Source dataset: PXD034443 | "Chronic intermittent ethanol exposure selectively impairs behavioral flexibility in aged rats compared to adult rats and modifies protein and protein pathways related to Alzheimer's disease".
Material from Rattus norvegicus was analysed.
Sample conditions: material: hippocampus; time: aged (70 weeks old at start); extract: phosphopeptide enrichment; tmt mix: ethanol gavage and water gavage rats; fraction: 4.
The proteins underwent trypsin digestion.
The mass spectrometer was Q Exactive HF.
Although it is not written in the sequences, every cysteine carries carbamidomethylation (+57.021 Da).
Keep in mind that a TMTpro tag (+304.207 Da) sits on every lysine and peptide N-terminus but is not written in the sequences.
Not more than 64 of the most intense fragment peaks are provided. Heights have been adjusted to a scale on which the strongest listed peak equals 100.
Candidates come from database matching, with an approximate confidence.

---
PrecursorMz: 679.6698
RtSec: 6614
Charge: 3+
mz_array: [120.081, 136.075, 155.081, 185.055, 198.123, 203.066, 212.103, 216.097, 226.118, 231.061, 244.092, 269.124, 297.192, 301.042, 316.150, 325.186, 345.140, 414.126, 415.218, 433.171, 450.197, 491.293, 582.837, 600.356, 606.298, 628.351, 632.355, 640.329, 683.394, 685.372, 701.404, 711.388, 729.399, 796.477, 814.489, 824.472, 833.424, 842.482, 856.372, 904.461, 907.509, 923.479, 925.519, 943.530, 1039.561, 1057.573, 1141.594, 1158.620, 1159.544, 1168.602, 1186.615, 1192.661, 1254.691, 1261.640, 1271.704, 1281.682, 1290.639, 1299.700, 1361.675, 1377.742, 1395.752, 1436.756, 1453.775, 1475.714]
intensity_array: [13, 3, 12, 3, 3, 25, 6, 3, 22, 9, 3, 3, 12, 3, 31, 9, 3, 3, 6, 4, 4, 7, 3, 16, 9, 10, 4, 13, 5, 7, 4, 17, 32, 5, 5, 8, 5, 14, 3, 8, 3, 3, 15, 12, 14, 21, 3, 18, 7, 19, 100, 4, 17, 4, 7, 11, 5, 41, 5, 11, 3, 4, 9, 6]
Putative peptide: WHTLTNEIPGAVLS[+79.9663]D - tentative; WHTLTNELPGAVLS[+79.9663]D - tentative
Peak annotations under the best match:
155.08 → int. PG
203.07 → y2-H3PO4
216.10 → int. TN
226.12 → int. PGA
244.09 → int. NE
301.04 → y2
316.15 → y3-H3PO4
325.19 → int. PGAV
345.14 → int. TNE
414.13 → y3
415.22 → y4-H3PO4
491.29 → b1
600.36 → a2
628.35 → b2
640.33 → y7-H3PO4
701.40 → a3
711.39 → b3-H2O
729.40 → b3
814.49 → a4
824.47 → b4-H2O
842.48 → b4
925.52 → b5-H2O
943.53 → b5
1039.56 → b6-H2O
1057.57 → b6
1158.62 → a7
1168.60 → b7-H2O
1186.62 → b7
1271.70 → a8
1281.68 → b8-H2O
1299.70 → b8
1436.76 → b10-NH3
1453.78 → b10